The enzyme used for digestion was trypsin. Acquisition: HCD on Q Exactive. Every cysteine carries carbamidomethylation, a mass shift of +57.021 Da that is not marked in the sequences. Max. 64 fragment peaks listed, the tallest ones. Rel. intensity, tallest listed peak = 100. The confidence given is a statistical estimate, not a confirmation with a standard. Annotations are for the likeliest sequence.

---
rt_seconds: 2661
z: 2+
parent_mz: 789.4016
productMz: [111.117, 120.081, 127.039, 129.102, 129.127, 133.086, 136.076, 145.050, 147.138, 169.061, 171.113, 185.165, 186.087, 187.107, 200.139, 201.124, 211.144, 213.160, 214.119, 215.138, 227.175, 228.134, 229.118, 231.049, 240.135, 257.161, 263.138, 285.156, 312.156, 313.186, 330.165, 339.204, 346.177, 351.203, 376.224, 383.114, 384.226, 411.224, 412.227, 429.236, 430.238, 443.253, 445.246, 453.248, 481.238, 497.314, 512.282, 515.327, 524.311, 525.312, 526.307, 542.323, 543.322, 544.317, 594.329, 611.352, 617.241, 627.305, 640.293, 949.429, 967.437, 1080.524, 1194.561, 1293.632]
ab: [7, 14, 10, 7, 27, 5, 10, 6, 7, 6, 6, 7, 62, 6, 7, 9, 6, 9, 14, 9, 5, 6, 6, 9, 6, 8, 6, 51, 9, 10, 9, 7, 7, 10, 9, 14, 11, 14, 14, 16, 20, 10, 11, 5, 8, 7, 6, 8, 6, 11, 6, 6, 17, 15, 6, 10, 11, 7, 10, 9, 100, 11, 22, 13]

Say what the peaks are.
[(967.44, "y9"), (186.09, "b2"), (285.16, "b3"), (1194.56, "y11"), (214.12, "internal NV"), (120.08, "imm F"), (1293.63, "y12"), (617.24, "internal PTESSD"), (1080.52, "y10"), (384.23, "b4"), (351.20, "y3"), (640.29, "y6"), (611.35, "b6"), (313.19, "internal NVV"), (949.43, "y9-H2O"), (257.16, "a3"), (481.24, "b5-NH3"), (129.10, "y1-H2O"), (200.14, "internal NI-CO"), (228.13, "internal NI"), (211.14, "internal IP"), (169.06, "b2-NH3"), (594.33, "b6-NH3")]

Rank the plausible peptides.
1. ANVVNIPTESSDGFK (prob. 90%)

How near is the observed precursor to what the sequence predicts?
Since the calculated m/z is 789.3939, the error works out to +9.7 ppm.

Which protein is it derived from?
Methionine S-methyltransferase (MMT1, Q9LTB2, Arabidopsis thaliana), residues 795 to 809 (shared; other genes: 3).